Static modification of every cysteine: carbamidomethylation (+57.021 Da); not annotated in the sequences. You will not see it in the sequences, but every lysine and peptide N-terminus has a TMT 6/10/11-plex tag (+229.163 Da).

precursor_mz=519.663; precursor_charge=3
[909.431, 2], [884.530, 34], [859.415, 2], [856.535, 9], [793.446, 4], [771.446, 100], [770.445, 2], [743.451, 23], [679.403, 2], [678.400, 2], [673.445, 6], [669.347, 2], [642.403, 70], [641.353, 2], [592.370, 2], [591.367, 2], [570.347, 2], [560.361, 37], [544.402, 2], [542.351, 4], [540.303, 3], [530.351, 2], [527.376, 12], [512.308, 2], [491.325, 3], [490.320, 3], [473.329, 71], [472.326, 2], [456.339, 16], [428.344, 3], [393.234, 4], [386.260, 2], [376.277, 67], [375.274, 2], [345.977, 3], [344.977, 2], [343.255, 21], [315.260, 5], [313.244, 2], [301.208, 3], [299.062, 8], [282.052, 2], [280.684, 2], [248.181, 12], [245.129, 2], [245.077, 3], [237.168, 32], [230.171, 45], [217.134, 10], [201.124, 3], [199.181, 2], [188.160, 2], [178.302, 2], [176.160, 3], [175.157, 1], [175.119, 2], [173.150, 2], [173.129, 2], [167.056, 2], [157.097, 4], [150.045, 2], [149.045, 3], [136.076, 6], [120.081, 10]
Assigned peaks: 771.446 -> b5 | 473.329 -> y2 | 642.403 -> b4 | 376.277 -> y1 | 230.171 -> cleaved tag | 560.361 -> y3 | 884.530 -> b6 | 237.168 -> y2^2 | 743.451 -> a5 | 343.255 -> b1 | 456.339 -> b2 | 527.376 -> b3 | 856.535 -> a6 | 673.445 -> y4 | 315.260 -> a1 | 542.351 -> y3-18 | 201.124 -> internal IS | 428.344 -> a2 | 245.077 -> internal DE | 280.684 -> y3^2 | 173.129 -> internal IS-28
Candidate peptides:
  LLADELISPK (0.99)
PTMs: only the fixed ones | Chemical formula: C66[13C]8H127N13[15N]2O20 | Share of listed intensity explained: 81% | Cleavages seen: 9 of 9 | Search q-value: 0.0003

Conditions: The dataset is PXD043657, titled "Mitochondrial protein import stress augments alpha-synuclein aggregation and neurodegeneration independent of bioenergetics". The sample was prepared from Mus musculus. Experimental condition: material: spinal cord, Triton X-100 insoluble fraction; extract: 0.5% Triton X-100 insoluble fraction. Protease for the digest: trypsin. What were the spectra measured on? Orbitrap Fusion Lumos.